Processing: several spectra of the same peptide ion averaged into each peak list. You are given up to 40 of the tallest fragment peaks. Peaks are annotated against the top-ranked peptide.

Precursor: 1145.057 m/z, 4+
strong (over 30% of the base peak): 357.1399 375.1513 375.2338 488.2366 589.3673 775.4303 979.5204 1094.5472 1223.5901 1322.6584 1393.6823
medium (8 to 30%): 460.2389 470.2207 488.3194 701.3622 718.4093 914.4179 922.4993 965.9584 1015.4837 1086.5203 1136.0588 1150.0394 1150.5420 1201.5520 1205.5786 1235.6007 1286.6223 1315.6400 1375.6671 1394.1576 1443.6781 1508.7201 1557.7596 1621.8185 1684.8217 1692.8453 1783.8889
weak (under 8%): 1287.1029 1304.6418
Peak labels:
357.1399	b4-H2O
375.1513	b4
375.2338	y3
460.2389	a5
470.2207	b5-H2O
488.2366	b5
488.3194	y4
589.3673	y5
701.3622	int PAEQFK
718.4093	y6
775.4303	y7
922.4993	y8
965.9584	b18++
979.5204	y9
1086.5203	b20++
1094.5472	y10
1136.0588	b21++
1205.5786	y11-H2O
1223.5901	y11
1304.6418	y12-H2O
1315.6400	y25-NH3++
1322.6584	y12
1508.7201	y14
1621.8185	y15
1692.8453	y16
Putative peptide: SESAIPAEQFKN[+0.9840]AQGELEIQVGDEVDVALDAVEDGFGETLLSR (prob. 90%)
Formula: C197H310N50O75 | Calculated mass: 4576.1981 Da | Cleavages seen: 18 of 42 | Organism: Escherichia coli

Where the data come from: The sample derives from Escherichia coli. Fragment ions were generated by HCD.